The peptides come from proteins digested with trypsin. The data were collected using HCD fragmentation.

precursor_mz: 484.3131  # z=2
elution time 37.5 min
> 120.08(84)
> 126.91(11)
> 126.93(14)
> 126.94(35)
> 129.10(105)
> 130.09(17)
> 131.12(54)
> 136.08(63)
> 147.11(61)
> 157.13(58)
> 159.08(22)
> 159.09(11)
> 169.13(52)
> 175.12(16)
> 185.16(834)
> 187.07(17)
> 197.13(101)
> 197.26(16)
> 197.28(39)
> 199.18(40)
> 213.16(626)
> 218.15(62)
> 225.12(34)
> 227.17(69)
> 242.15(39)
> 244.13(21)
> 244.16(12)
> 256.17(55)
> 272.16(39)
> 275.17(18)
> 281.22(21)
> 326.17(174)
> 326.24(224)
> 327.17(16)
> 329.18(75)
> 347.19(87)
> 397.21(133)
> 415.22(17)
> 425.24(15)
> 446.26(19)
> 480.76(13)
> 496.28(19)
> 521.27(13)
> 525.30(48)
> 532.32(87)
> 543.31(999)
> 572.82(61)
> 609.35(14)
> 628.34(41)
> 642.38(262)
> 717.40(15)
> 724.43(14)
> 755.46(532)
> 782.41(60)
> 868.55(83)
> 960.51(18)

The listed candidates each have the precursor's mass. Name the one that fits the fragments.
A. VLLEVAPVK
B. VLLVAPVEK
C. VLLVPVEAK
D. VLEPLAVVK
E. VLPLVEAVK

The answer is C, VLLVPVEAK.

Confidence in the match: high
Labelled peaks: 147.11: y1, 218.15: y2, 347.19: y3, 446.26: y4, 543.31: y5, 272.16: y5²⁺, 642.38: y6, 755.46: y7, 868.55: y8, 213.16: b2, 326.24: b3, 129.10: y1-H2O, 130.09: y1-NH3, 329.18: y3-H2O, 525.30: y5-H2O, 185.16: a2, 169.13: int. VP-CO, 197.13: int. VP, 199.18: int. LL-CO, 227.17: int. LL, 326.17: int. PVE, 397.21: int. PVEA, 425.24: int. VPVE